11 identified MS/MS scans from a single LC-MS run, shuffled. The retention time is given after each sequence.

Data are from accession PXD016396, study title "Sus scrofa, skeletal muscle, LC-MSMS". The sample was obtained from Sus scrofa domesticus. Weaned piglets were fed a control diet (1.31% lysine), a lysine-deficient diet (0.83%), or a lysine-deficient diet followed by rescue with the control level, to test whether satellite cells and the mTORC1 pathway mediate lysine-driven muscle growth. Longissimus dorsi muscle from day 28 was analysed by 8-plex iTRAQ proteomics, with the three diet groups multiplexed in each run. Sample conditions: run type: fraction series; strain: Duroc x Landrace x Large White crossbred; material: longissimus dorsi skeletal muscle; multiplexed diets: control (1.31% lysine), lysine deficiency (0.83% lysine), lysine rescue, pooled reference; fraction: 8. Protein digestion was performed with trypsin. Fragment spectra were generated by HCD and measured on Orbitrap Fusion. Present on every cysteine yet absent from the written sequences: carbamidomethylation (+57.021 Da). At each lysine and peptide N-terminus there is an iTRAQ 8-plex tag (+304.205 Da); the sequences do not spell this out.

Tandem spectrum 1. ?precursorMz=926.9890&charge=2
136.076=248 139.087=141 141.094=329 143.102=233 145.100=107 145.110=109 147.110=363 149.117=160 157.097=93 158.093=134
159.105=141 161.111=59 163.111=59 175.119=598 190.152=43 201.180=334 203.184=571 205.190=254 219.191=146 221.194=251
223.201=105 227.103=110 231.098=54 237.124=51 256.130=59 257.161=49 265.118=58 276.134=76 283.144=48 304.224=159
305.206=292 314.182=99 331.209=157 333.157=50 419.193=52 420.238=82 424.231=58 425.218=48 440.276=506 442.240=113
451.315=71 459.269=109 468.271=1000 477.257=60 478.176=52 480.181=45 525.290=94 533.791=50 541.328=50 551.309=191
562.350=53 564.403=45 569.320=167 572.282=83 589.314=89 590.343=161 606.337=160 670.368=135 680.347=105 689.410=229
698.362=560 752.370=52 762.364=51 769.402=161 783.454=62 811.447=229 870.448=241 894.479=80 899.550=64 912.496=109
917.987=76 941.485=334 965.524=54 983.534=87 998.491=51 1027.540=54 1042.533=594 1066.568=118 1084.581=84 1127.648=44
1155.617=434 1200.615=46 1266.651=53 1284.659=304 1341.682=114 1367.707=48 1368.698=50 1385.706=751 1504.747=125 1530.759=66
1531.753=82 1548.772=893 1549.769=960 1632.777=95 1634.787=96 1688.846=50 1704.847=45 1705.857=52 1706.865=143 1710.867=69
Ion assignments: y1 +R = 175.12, y3 +GV = 331.21, y4 +Q = 459.27, y5 +F = 606.34, y6 +Y = 769.40, y7 +T = 870.45, y8 +A = 941.49, y9 +T = 1042.53, y10 +I = 1155.62, y11 +E = 1284.66, y12 +T = 1385.71, b1 +Y = 468.27, b2 +T = 569.32, b3 +E = 698.36, b4 +I = 811.45, b5 +T = 912.50, b6 +A = 983.53, b7 +T = 1084.58, y1-NH3 = 158.09, y2-NH3 = 257.16, y3-NH3 = 314.18, y4-NH3 = 442.24, y5-NH3 = 589.31, y6-NH3 = 752.37, y11-H2O = 1266.65, y12-H2O = 1367.71, b2-H2O = 551.31, b5-H2O = 894.48, b6-H2O = 965.52, b7-H2O = 1066.57, a1 = 440.28, a2 = 541.33, a3 = 670.37, a4 = 783.45, prec-H2O^2 = 917.99, internal GV = 157.10, internal TE = 231.10, internal TY-CO = 237.12, internal TY = 265.12, internal FQ = 276.13, internal FQG = 333.16, immonium Y = 136.08
Candidate peptides: {"YTEITATYFQGVR": "near certain"}
tR = 60.5 min

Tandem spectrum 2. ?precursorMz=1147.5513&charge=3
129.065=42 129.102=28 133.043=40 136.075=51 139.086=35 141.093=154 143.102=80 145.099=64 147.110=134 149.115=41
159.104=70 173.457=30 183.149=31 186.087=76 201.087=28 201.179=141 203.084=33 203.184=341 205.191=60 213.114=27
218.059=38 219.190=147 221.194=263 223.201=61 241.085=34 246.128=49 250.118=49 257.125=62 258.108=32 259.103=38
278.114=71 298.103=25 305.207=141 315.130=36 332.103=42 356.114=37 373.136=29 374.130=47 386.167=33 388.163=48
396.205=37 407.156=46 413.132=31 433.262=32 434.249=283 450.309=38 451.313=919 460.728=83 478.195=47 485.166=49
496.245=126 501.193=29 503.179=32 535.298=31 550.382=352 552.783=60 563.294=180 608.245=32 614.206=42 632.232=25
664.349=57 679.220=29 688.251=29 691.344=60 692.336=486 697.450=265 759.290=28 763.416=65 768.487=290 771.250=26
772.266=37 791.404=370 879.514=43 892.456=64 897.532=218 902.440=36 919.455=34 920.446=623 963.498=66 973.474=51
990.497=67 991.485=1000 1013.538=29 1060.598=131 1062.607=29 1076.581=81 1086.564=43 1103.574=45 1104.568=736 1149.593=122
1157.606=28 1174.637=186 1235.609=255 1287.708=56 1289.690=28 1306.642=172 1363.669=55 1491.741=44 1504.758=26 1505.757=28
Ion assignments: y1 +K = 451.31, y2 +V = 550.38, y3 +F = 697.45, y4 +A = 768.49, y5 +E = 897.53, y6 +Y = 1060.60, y7 +N = 1174.64, y8 +I = 1287.71, y10 +GC = 1504.76, b1 +E = 434.25, b2 +E = 563.29, b3 +E = 692.34, b4 +V = 791.40, b5 +E = 920.45, b6 +A = 991.49, b7 +L = 1104.57, b8 +M = 1235.61, b9 +A = 1306.64, b10 +G = 1363.67, b11 +Q = 1491.74, y5-H2O = 879.51, y7-NH3 = 1157.61, b5-H2O = 902.44, b6-H2O = 973.47, b7-H2O = 1086.56, a2 = 535.30, a3 = 664.35, a5 = 892.46, internal AG = 129.07, internal GQ = 186.09, internal EA = 201.09, internal MA = 203.08, internal GC = 218.06, internal NY-CO = 250.12, internal AGQ = 257.13, internal QE = 258.11, internal SNG = 259.10, internal NY = 278.11, internal GQE = 315.13, internal NGC = 332.10, internal QED = 373.14, internal DSNG = 374.13, internal AGQE = 386.17, internal CIN = 388.16, internal NYE = 407.16, immonium C(cam) = 133.04, immonium Y = 136.08, y10 iso1 = 1505.76
Candidate peptides: {"EEEVEALMAGQEDSNGCINYEAFVK": "near certain"}
tR = 66.5 min

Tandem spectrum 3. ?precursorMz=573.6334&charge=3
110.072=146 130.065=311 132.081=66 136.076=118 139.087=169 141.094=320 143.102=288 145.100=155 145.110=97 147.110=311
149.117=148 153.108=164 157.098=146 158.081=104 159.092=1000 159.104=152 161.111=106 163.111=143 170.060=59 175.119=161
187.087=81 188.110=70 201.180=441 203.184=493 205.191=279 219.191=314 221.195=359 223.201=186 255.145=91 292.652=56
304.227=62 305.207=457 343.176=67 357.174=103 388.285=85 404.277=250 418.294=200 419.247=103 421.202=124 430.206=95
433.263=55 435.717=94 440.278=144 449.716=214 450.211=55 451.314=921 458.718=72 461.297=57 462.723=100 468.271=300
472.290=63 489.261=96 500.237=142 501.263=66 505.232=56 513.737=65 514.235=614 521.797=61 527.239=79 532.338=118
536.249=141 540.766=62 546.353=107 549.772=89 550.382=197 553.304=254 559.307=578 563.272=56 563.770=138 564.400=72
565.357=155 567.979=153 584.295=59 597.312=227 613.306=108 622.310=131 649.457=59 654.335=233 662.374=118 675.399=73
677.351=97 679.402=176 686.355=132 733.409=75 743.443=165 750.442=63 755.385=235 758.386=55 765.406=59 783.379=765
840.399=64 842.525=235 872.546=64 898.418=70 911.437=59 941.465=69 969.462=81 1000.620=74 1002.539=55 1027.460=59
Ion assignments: y1 +K = 451.31, y2 +N = 565.36, y3 +N = 679.40, y4 +A = 750.44, b1 +Y = 468.27, b2 +E = 597.31, b3 +G = 654.34, b4 +E = 783.38, b5 +W = 969.46, y3-NH3 = 662.37, y4-NH3 = 733.41, a1 = 440.28, a4 = 755.39, a5 = 941.47, immonium Y = 136.08, immonium W = 159.09
Candidate peptides: {"YEGEWANNK": "near certain"}
tR = 39.2 min

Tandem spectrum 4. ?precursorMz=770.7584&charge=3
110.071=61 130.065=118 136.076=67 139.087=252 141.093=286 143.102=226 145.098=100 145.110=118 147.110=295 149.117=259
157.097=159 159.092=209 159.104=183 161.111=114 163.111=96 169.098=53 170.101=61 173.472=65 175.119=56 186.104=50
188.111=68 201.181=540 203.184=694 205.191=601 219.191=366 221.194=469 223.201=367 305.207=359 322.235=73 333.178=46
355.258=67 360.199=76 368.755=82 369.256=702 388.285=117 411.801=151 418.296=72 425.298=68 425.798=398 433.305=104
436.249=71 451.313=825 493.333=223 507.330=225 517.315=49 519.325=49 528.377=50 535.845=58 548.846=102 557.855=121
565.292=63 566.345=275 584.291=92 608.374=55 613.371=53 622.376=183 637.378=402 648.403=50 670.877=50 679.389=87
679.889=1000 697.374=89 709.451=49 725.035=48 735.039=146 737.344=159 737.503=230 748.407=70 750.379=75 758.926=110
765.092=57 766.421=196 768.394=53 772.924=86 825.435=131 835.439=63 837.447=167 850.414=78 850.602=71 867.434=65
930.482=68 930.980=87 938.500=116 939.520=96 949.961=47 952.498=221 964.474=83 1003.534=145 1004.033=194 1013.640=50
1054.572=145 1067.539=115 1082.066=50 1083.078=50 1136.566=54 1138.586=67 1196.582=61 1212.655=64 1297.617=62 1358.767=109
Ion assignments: y1 +K = 451.31, y2 +D = 566.35, y3 +A = 637.38, y4 +E = 766.42, y5 +W = 952.50, y6 +D = 1067.54, y7 +E = 1196.58, y8 +T = 1297.62, b1 +K = 737.50, b1^2 = 369.26, b2 +L = 850.60, b2^2 = 425.80, b3 +Y = 1013.64, b3^2 = 507.33, b4^2 +T = 557.86, b5^2 +E = 622.38, b6 +D = 1358.77, b6^2 = 679.89, b7^2 +W = 772.92, b8^2 +E = 837.45, b10^2 +AD = 930.48, y1-H2O = 433.31, y4-H2O = 748.41, b4-H2O^2 = 548.85, b5-H2O^2 = 613.37, b6-H2O^2 = 670.88, prec-NH3^3 = 765.09, immonium Y = 136.08, immonium W = 159.09, b10^2 iso1 = 930.98
Candidate peptides: {"KLYTEDWEADK": "near certain"}
tR = 44.9 min

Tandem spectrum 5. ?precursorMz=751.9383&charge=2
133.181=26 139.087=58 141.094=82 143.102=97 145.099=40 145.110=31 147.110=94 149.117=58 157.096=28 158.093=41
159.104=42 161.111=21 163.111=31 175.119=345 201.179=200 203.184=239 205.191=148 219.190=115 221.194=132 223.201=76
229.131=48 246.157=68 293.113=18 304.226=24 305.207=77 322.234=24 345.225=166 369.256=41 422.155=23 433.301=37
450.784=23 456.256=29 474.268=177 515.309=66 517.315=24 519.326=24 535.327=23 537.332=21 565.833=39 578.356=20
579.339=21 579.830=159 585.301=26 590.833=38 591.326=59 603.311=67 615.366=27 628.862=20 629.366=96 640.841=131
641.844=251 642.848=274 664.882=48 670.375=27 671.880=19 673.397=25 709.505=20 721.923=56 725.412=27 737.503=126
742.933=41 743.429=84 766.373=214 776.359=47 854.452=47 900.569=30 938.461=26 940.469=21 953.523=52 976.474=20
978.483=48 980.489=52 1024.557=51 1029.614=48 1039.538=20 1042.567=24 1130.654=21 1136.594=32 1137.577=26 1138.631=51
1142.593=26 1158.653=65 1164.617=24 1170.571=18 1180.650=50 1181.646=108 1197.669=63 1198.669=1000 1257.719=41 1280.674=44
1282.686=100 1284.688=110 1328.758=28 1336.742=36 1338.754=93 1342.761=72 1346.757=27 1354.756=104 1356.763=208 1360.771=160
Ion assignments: y1 +R = 175.12, y2 +A = 246.16, y3 +V = 345.23, y4 +E = 474.27, y5 +E = 603.31, y6 +Y = 766.37, b1 +K = 737.50, b2 +Y = 900.57, b3 +E = 1029.61, b4 +E = 1158.65, b4^2 = 579.83, b5 +V = 1257.72, b5^2 = 629.37, b6 +A = 1328.76, b6^2 = 664.88, y1-NH3 = 158.09, y2-NH3 = 229.13, y4-H2O = 456.26, y5-H2O = 585.30, a1 = 709.51, a4 = 1130.65, prec-H2O^2 = 742.93, prec-NH3^2 = 743.43, internal YEE = 422.16
Candidate peptides: {"KYEEVAR": "near certain"}
tR = 22.1 min

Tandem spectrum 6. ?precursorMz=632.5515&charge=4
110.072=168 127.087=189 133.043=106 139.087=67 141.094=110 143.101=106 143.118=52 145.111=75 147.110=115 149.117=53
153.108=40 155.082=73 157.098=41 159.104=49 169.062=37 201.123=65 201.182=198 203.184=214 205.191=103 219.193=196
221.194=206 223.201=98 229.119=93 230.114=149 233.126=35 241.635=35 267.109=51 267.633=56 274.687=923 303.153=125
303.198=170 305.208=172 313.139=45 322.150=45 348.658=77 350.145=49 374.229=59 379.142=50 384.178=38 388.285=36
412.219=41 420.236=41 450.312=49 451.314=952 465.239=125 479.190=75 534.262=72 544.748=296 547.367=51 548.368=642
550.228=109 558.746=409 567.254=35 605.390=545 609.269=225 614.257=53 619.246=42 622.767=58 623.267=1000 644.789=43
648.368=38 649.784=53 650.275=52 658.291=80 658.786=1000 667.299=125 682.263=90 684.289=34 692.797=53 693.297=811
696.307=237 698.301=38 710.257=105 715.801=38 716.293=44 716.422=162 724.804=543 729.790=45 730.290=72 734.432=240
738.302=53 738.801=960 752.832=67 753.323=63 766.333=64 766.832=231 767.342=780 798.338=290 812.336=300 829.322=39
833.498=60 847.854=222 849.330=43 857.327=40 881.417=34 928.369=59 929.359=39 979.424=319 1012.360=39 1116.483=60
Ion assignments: y1 +K = 451.31, y2 +P = 548.37, y2^2 = 274.69, y3 +G = 605.39, y3^2 = 303.20, y4 +E = 734.43, y5 +V = 833.50, b1 +C = 465.24, b3 +CA = 696.31, b4 +A = 767.34, b6 +PD = 979.42, b7 +H = 1116.48, b7^2 = 558.75, b8^2 +E = 623.27, b9^2 +A = 658.79, b10^2 +C = 738.80, b11^2 +F = 812.34, b12^2 +A = 847.85, y4-H2O = 716.42, b8-H2O^2 = 614.26, b9-H2O^2 = 649.78, b10-H2O^2 = 729.79, internal GP-CO = 127.09, internal GP = 155.08, internal VE-CO = 201.12, internal VE = 229.12, internal HE = 267.11, internal PDH = 350.15, internal ACF = 379.14, internal PDHE = 479.19, internal PDHEAC = 710.26, immonium H = 110.07, immonium C(cam) = 133.04, b10-H2O^2 iso1 = 730.29
Candidate peptides: {"CCAAPDHEACFAVEGPK": "near certain"}
tR = 38.0 min

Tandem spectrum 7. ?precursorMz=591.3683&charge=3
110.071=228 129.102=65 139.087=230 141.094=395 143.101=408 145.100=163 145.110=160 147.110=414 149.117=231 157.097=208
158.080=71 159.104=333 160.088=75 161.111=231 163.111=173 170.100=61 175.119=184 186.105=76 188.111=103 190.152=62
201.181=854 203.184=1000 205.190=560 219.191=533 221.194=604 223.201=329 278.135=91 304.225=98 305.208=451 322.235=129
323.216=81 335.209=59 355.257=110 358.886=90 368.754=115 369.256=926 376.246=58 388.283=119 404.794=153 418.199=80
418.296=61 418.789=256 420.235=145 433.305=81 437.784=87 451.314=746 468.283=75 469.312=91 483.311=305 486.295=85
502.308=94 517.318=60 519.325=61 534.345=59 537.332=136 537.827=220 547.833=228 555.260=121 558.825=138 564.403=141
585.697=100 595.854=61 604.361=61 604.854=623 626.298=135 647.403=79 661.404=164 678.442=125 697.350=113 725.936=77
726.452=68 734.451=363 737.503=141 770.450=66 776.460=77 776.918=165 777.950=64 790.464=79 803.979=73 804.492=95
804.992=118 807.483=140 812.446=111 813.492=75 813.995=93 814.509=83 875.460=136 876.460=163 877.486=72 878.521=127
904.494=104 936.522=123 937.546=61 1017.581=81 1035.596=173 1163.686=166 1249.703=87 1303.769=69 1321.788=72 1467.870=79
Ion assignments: y1 +K = 451.31, y2 +I = 564.40, y3 +N = 678.44, y4 +E = 807.48, y5 +E = 936.52, y6 +V = 1035.60, b1 +K = 737.50, b1^2 = 369.26, b2^2 +V = 418.79, b3^2 +E = 483.31, b4^2 +E = 547.83, b5^2 +N = 604.85, b6 +I = 1321.79, b6^2 = 661.40, y1-H2O = 433.31, y4-NH3 = 790.46, y6-H2O = 1017.58, b5-H2O^2 = 595.85, b6-H2O = 1303.77, prec-NH3^3 = 585.70, intact tag = 305.21
Candidate peptides: {"KVEENIK": "near certain"}
tR = 26.4 min

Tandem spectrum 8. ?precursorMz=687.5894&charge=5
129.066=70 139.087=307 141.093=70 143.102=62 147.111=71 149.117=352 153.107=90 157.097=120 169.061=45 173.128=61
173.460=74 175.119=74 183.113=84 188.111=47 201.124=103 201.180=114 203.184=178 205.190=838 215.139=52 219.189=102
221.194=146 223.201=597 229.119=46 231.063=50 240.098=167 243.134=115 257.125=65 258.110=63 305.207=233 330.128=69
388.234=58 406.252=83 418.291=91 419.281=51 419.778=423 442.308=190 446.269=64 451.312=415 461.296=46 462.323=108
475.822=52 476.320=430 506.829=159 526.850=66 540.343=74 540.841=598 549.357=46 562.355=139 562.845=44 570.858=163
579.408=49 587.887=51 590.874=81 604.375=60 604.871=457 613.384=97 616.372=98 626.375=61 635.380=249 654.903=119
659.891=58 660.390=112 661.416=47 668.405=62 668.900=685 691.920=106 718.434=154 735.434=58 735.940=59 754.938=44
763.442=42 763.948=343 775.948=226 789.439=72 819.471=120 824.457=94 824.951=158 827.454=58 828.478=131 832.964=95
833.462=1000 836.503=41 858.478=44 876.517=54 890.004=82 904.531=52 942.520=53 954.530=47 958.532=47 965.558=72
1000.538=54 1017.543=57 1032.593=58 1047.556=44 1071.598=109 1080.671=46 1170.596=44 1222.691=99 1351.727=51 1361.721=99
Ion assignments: y1 +K = 451.31, y2^2 +K = 442.31, y3^2 +E = 506.83, y4^2 +Q = 570.86, y5^2 +E = 635.38, y6^2 +L = 691.92, y7^2 +S = 735.43, y8^2 +G = 763.95, y9^2 +E = 828.48, y11^2 +DL = 942.52, b1 +T = 406.25, b2^2 +K = 419.78, b3^2 +L = 476.32, b4 +E = 1080.67, b4^2 = 540.84, b5^2 +Q = 604.87, b6^2 +Q = 668.90, b7^2 +V = 718.43, b8^2 +D = 775.95, b9^2 +D = 833.46, b10^2 +L = 890.00, b11^2 +E = 954.53, y5-H2O^2 = 626.38, y8-H2O^2 = 754.94, y9-H2O^2 = 819.47, b6-H2O^2 = 659.89, b6-NH3^2 = 660.39, b9-H2O^2 = 824.46, b9-NH3^2 = 824.95, b13-H2O^2 = 1017.54, internal VDD = 330.13, y7^2 iso1 = 735.94
Candidate peptides: {"TKLEQQVDDLEGSLEQEKK": "near certain"}
tR = 57.3 min

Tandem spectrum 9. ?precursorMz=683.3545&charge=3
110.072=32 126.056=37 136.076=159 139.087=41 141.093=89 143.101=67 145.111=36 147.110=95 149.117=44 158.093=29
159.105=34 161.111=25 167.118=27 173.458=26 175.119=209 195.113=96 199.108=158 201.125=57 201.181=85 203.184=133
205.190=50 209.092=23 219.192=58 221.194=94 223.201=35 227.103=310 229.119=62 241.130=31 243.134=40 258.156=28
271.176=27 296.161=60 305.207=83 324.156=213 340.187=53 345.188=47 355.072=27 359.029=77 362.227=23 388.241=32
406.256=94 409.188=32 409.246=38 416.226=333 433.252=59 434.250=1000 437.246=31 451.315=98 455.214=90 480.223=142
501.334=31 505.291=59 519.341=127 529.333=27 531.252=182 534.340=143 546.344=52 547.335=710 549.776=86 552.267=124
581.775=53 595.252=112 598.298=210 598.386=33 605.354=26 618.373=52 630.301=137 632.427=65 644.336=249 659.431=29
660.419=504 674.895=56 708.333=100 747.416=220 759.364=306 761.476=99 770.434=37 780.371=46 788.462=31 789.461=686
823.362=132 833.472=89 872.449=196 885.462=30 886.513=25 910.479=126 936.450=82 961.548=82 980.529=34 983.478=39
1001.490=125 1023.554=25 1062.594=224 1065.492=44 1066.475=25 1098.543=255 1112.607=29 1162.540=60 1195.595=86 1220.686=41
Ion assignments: y1 +R = 175.12, y3 +SM(+15.99) = 409.19, y4 +A = 480.22, y5 +D = 595.25, y6 +L = 708.33, y7 +D = 823.36, y8 +I = 936.45, y9 +E = 1065.49, y10 +P = 1162.54, y10^2 = 581.78, y11^2 +P = 630.30, b1 +E = 434.25, b2 +I = 547.34, b3 +L = 660.42, b4 +E = 789.46, b5 +P = 886.51, b7 +PE = 1112.61, y1-NH3 = 158.09, y2-CH4SO = 258.16, y3-CH4SO = 345.19, y4-CH4SO = 416.23, y5-CH4SO = 531.25, y6-CH4SO = 644.34, y7-CH4SO = 759.36, y8-CH4SO = 872.45, y9-CH4SO = 1001.49, y10-CH4SO = 1098.54, y10-CH4SO^2 = 549.78, y11-CH4SO = 1195.60, y11-CH4SO^2 = 598.30, b2-H2O = 529.33, a1 = 406.26, a2 = 519.34, a3 = 632.43, internal EPP = 324.16, internal LEP = 340.19, internal PEID = 455.21, internal PPEID = 552.27
Candidate peptides: {"EILEPPEIDLDASM(+15.99)R": "near certain"}
tR = 59.7 min

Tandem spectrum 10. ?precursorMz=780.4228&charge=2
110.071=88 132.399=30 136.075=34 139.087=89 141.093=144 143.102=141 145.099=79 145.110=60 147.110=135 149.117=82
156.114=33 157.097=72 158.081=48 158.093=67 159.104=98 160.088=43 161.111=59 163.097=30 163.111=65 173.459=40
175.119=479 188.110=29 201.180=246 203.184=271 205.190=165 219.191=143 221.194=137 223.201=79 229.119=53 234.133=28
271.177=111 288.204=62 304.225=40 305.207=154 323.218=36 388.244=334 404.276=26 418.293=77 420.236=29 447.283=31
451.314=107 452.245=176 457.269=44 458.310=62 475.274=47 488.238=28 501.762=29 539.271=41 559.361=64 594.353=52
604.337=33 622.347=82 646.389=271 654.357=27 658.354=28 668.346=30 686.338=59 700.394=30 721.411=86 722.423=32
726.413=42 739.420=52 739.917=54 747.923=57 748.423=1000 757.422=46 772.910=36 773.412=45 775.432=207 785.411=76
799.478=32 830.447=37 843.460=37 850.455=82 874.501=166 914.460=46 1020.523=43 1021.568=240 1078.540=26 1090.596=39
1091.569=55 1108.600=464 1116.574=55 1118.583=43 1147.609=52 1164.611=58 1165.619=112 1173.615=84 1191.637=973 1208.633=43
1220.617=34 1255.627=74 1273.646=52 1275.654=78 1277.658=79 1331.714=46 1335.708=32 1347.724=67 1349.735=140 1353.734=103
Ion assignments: y1 +R = 175.12, y2 +L = 288.20, y4 +AV = 458.31, y5 +T = 559.36, y6 +S = 646.39, y7 +E = 775.43, y8 +V = 874.50, y9 +F = 1021.57, y10 +S = 1108.60, b1 +M(+15.99) = 452.25, b4 +SFV = 785.41, b5 +E = 914.46, y1-NH3 = 158.09, y2-NH3 = 271.18, y7-H2O = 757.42, y10-H2O = 1090.60, y10-NH3 = 1091.57, b3-CH4SO = 622.35, b3-H2O = 668.35, a3 = 658.35, prec-CH4SO^2 = 748.42
Candidate peptides: {"M(+15.99)SFVESTAVLR": "near certain"}
tR = 49.0 min

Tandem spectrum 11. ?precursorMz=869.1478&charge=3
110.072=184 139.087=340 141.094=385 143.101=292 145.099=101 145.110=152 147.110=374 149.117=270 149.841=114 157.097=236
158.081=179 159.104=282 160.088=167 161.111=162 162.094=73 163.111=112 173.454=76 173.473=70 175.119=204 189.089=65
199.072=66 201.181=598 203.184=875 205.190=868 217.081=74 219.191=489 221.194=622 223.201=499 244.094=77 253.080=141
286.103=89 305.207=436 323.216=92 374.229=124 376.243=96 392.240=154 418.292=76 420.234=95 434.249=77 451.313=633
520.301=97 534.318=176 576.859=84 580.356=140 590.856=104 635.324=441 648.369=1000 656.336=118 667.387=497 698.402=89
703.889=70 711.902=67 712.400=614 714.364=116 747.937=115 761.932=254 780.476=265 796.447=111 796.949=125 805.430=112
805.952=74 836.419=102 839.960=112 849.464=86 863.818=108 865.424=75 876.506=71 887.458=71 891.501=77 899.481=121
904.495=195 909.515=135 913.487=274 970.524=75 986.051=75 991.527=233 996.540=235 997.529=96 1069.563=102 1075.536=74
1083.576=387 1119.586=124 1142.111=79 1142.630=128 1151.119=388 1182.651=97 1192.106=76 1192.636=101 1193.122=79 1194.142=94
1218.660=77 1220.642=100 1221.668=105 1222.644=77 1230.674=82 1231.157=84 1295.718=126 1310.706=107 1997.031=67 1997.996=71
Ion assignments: y1 +K = 451.31, y2 +E = 580.36, y3 +S = 667.39, y4 +I = 780.48, y5 +E = 909.52, y6 +S = 996.54, y7 +S = 1083.58, y8 +V = 1182.65, y9 +Q = 1310.71, y12^2 +KLD = 986.05, b1 +S = 392.24, b2 +Q = 520.30, b3 +D = 635.32, b4^2 +K = 534.32, b5^2 +L = 590.86, b6 +D = 1295.72, b6^2 = 648.37, b7^2 +Q = 712.40, b8^2 +V = 761.93, b11^2 +SSE = 913.49, y5-H2O = 891.50, b7-NH3^2 = 703.89, b9-H2O^2 = 796.45, b9-NH3^2 = 796.95, b10-H2O^2 = 839.96, b11-H2O^2 = 904.50, b14-NH3^2 = 1069.56, intact tag = 305.21
Candidate peptides: {"SQDKLDQVSSEISEK": "near certain"}
tR = 47.9 min